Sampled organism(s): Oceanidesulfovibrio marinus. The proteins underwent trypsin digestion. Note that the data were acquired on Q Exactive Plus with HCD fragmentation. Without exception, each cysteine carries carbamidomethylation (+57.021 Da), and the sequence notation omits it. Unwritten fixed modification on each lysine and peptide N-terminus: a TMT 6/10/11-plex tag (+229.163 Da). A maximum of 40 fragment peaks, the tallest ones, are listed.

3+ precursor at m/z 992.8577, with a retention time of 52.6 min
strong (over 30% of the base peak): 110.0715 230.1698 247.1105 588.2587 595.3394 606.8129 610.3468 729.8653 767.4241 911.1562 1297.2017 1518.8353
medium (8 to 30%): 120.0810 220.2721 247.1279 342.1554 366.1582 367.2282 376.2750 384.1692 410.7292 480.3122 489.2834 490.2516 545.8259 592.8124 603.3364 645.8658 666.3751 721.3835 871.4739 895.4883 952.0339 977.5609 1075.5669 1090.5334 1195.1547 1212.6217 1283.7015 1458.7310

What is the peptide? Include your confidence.
HLDATPLLEAIDPSKDVDGFHPM
Conf.: 99%
Alternative assignments: none

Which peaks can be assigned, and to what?
  729.8653 y11++
  247.1105 y2
  110.0715 imm H
  230.1698 tag ion
  1518.8353 b12
  595.3394 b3
  610.3468 b9++
  767.4241 b5
  1297.2017 b20++
  588.2587 y5
  367.2282 b1
  1195.1547 b18++
  489.2834 b7++
  645.8658 b10++
  342.1554 GFH internal
  384.1692 y3
  871.4739 PSKDVD internal
  545.8259 b8++
  1458.7310 y11
  480.3122 b2
  120.0810 imm F
  977.5609 b7
  666.3751 b4
  366.1582 y3-H2O

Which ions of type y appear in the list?
y2, y3, y5 and y11.

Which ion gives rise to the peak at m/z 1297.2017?
Assignment for m/z 1297.2017: b20++, i.e. the first 20 residues (HLDATPLLEAIDPSKDVDGF), charge 2+.

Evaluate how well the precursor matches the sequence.
Referenced to the computed m/z of 992.8562, the error is +1.5 ppm.